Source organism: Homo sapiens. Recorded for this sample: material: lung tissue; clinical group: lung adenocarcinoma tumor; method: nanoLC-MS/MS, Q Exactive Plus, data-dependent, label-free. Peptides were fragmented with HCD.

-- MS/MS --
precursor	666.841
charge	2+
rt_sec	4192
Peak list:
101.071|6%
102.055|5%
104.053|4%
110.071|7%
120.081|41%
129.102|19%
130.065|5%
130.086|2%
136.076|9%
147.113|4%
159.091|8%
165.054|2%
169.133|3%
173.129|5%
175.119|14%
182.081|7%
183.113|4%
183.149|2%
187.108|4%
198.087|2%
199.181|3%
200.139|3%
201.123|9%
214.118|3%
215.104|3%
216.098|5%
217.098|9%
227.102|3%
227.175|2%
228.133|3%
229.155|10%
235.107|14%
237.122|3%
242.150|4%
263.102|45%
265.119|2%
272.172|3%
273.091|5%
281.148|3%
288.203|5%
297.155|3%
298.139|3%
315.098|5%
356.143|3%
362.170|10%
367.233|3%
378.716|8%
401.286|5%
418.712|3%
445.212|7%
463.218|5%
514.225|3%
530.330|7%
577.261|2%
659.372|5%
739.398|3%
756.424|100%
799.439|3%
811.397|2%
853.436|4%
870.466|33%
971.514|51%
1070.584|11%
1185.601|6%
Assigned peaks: y1 at 175.119 | y2 at 288.203 | y3 at 401.286 | y4 at 530.330 | y5 at 659.372 | y6 at 756.424 | y6^2+ at 378.716 | y7 at 870.466 | y8 at 971.514 | y9 at 1070.584 | y10 at 1185.601 | b2 at 263.102 | b3 at 362.170 | b4 at 463.218 | b5 at 577.261 | y6-NH3 at 739.398 | y7-NH3 at 853.436 | b4-H2O at 445.212 | a2 at 235.107 | internal VT-CO at 173.129 | internal VT-H2O at 183.113 | internal N(deam)V-CO at 187.108 | internal TN-H2O at 198.087 | internal IL-CO at 199.181 | internal VT at 201.123 | internal N(deam)V at 215.104 | internal TN at 216.098 | internal PE at 227.102 | internal IL at 227.175 | internal PEE at 356.143 | imm E at 102.055 | imm F at 120.081
Sequence: FN(deam)VTNPEEILR
ID confidence: 0.99
Source protein: Lysosome membrane protein 2 (SCARB2, Q14108)
Protein positions: 67-77
Protein's organism: Homo sapiens